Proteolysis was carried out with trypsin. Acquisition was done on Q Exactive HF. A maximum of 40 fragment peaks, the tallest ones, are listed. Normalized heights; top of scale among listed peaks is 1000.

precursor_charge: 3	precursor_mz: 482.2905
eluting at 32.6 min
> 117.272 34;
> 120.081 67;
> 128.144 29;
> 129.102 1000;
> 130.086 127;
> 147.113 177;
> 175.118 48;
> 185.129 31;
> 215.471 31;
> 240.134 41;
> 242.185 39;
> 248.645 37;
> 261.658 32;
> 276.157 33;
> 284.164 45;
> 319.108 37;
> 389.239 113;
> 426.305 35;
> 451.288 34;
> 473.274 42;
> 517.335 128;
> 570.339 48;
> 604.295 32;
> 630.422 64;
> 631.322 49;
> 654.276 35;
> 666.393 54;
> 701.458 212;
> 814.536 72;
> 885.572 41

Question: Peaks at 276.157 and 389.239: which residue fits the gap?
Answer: The interval measures 113.082 and matches leucine or isoleucine (L/I), residue mass 113.084.

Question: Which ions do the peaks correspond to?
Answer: y1-H2O at 129.102; y1-NH3 at 130.086; y1 at 147.113; AL internal at 185.129; b2 at 242.185; y2 at 276.157; GNM(ox) internal at 319.108; y3 at 389.239; LAIK internal at 426.305; y4 at 517.335; y5 at 630.422; b6 at 631.322; y12++ at 666.393; y6 at 701.458; y7 at 814.536; y8 at 885.572

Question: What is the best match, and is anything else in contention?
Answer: {"IKGNM(ox)ALAIKLEK": "99%"}

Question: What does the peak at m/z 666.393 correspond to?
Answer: m/z 666.393 is labelled y12++, which refers to the last 12 residues (KGNMALAIKLEK), charge 2+.

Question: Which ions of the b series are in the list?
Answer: b2 and b6.